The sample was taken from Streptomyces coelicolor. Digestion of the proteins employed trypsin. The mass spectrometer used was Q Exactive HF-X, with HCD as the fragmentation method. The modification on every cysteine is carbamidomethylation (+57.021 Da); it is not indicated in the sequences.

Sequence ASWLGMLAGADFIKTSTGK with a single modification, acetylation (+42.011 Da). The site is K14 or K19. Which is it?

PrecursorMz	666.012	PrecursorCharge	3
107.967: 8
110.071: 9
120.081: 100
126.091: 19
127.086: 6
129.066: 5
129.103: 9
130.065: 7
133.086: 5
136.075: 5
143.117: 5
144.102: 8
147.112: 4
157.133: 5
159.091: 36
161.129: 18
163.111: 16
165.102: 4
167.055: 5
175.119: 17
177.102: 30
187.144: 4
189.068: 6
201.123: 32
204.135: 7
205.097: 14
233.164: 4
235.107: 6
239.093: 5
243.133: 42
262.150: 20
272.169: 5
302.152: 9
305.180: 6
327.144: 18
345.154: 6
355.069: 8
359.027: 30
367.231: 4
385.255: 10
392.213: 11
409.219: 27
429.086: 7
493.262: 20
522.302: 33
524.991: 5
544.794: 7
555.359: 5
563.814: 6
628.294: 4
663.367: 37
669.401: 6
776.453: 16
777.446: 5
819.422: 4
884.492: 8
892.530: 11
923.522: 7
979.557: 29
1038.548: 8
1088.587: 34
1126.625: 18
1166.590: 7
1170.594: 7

The modification is located at K14, i.e. ASWLGMLAGADFIK[+42.0106]TSTGK. The fragment evidence, y2 at 204.135, y4 at 392.213 and y5 at 493.262, agrees with K14 but not with K19.

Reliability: almost certain
Fragment assignments:
- 120.081: imm(F)
- 663.367: y6
- 159.091: imm(W)
- 493.262: y5
- 126.091: imm(K(ac)-NH3)
- 327.144: b3-H2O
- 776.453: y7
- 392.213: y4
- 129.103: y1-H2O
- 302.152: LGM internal
- 1038.548: y9
- 923.522: y8
- 204.135: y2
- 1166.590: y11
- 345.154: b3
- 305.180: y3
- 143.117: imm(K(ac))
- 628.294: b6-H2O
- 147.112: y1